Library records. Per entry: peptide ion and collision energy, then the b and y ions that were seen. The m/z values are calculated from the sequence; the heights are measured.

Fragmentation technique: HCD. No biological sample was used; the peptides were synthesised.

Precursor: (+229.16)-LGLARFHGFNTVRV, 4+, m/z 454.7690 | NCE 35
118.086 2 y(1)
274.187 18 y(2)
342.213 43 b(7)+++
343.254 7 b(1)
361.220 19 b(8)+++
370.753 44 b(5)++
373.256 21 y(3)
400.276 20 b(2)
444.287 36 b(6)++
448.258 9 b(10)+++
474.303 35 y(4)
512.816 47 b(7)++
541.327 100 b(8)++
588.346 58 y(5)
614.861 11 b(9)++
671.883 10 b(10)++
735.415 7 y(6)
792.436 7 y(7)

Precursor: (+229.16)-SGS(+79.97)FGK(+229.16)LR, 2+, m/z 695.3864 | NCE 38
175.119 100 y(1)
288.203 23 y(2)
317.202 33 b(1)
374.224 31 b(2)
425.279 20 y(5)++
551.789 6 b(6)++
608.331 7 b(7)++
702.482 25 y(4)
849.551 51 y(5)

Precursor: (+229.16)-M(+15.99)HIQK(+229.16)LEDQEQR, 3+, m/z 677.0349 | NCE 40
175.119 50 y(1)
257.636 1 b(2)++
303.178 81 y(2)
377.206 8 b(1)
432.220 5 y(3)
514.265 7 b(2)
556.836 2 b(5)++
560.279 100 y(4)
627.349 4 b(3)
637.849 9 y(8)++
675.306 22 y(5)
677.899 2 b(7)++
701.878 16 y(9)++
735.413 6 b(8)++
755.407 2 b(4)
758.420 19 y(10)++
799.442 1 b(9)++
804.348 13 y(6)
826.950 32 y(11)++
917.432 20 y(7)
1274.690 6 y(8)
1402.749 6 y(9)
1515.833 3 y(10)

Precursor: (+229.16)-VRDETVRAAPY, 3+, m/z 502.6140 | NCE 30
182.081 17 y(1)
243.174 13 b(2)++
279.134 100 y(2)
300.687 43 b(3)++
365.208 39 b(4)++
415.732 4 b(5)++
421.208 13 y(4)
465.266 4 b(6)++
543.317 4 b(7)++
614.354 13 b(9)++
676.378 26 y(6)
777.425 17 y(7)
906.468 9 y(8)

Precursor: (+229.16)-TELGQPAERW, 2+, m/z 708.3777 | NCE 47
205.097 10 y(1)
331.218 33 b(1)
361.198 20 y(2)
460.260 100 b(2)
490.241 5 y(3)
561.278 2 y(4)
573.345 45 b(3)
630.366 61 b(4)
658.331 15 y(5)
758.425 47 b(5)
843.411 6 y(7)
855.477 2 b(6)
926.514 1 b(7)
956.495 9 y(8)
1085.537 3 y(9)